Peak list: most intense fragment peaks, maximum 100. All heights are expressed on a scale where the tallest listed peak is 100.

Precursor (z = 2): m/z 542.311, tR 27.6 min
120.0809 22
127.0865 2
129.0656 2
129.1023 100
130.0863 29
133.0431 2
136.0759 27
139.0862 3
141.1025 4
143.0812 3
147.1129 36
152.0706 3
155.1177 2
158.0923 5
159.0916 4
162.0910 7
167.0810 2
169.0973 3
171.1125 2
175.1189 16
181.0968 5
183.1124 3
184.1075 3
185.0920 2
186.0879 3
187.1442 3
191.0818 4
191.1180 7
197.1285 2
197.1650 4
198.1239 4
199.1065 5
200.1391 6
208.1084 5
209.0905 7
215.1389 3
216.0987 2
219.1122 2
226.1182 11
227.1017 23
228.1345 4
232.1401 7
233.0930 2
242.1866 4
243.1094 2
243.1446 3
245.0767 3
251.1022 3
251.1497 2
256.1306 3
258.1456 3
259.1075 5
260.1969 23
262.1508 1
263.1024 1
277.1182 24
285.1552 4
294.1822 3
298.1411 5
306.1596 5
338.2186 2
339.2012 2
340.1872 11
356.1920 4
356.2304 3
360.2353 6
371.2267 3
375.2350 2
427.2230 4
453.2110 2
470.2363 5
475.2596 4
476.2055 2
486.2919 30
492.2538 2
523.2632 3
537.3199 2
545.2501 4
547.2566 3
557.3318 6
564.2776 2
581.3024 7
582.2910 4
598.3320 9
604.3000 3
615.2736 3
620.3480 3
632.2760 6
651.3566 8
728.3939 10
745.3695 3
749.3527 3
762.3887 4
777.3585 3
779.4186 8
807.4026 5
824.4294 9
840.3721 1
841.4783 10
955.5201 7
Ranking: {"KNLGNAPEIK": "almost certain, 99%"}
Modifications: none | Molecular formula: C47H82N14O15 | Monoisotopic mass: 1082.6084 Da | Share of listed intensity explained: 48% | Bonds covered: 7 of 9 | From protein: KaiC-like domain-containing protein (TDE_1050, Q73NV2) | Residues: 84-93 | Protein's organism: Treponema denticola
Explained peaks:
y1: 147.1129
y2: 260.1969
y4: 486.2919
y5: 557.3318
y7: 728.3939
y8: 841.4783
y9: 955.5201
b2: 243.1446
b3: 356.2304
b6: 598.3320
b8: 824.4294
y1-H2O: 129.1023
y1-NH3: 130.0863
y2-H2O: 242.1866
y3-H2O: 371.2267
b2-NH3: 226.1182
b3-H2O: 338.2186
b3-NH3: 339.2012
b6-NH3: 581.3024
b8-NH3: 807.4026
int. GNA: 243.1094
int. NLG: 285.1552
int. APE: 298.1411
int. PEI: 340.1872
int. LGNA: 356.1920

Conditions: The sample material stems from Treponema denticola ATCC 35405. Sample details: strain: ATCC 35405. The peptides come from proteins digested with trypsin. What were the spectra measured on? Q Exactive.